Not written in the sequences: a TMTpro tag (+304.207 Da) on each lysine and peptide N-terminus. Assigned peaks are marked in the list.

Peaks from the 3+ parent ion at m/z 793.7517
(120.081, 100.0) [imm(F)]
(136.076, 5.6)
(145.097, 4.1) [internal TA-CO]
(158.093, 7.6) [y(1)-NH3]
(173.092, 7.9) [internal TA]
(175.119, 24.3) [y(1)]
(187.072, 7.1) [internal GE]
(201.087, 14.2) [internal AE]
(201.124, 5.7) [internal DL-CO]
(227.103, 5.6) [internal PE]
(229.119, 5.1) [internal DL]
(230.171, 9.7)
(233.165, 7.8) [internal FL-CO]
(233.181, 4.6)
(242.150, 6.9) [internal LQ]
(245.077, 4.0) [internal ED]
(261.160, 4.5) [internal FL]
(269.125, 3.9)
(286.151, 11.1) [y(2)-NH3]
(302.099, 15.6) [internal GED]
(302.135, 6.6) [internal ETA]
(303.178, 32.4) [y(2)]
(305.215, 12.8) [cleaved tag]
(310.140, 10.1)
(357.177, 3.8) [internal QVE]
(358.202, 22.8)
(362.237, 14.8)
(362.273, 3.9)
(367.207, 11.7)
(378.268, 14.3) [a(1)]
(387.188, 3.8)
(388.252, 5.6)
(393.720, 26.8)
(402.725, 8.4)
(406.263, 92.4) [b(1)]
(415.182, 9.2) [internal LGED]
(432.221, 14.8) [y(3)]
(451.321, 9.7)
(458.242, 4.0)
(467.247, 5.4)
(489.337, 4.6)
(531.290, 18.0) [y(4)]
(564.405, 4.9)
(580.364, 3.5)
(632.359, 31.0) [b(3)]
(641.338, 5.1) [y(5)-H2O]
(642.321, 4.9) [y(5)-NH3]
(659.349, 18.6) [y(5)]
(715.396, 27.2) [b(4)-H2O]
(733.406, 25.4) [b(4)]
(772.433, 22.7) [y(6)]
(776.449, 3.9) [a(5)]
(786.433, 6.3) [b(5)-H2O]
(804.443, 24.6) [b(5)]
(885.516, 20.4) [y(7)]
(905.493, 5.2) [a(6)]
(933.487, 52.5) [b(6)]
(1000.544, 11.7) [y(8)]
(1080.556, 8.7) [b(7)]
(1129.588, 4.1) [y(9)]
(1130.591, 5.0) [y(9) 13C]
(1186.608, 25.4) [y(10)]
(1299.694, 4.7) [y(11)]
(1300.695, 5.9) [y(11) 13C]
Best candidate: TPETAEFLGEDLLQVEQR
Confidence: 99%
Calculated mass: 2378.2290 Da; Mass error: +1.8 ppm; Explained intensity: 82%; Bonds covered: 16 of 17; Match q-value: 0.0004; Species: Rattus norvegicus; Order taken from the database: P2-E3

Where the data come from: Sample source (organism): Rattus norvegicus. Sample details: material: whole brain. Proteolysis was carried out with trypsin. Setup: Orbitrap Fusion, HCD.